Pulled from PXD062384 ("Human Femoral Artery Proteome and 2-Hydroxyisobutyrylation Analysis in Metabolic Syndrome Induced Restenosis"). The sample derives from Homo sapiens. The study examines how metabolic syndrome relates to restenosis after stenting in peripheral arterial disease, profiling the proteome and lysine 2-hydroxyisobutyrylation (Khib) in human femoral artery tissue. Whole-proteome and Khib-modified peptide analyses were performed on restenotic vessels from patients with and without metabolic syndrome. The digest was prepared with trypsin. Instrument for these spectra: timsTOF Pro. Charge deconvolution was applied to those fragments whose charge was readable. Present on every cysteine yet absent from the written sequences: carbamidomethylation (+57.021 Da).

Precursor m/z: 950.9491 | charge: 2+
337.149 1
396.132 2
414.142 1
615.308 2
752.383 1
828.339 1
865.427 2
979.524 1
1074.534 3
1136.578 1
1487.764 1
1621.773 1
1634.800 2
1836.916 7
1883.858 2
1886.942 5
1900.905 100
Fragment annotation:
- 396.13: b3-H2O
- 414.14: b3
- 1487.76: y13
- 1634.80: y14
- 1900.91: parent
Possible identities:
1. HEM[Oxidation]PPHIYAIADTAYR - tentative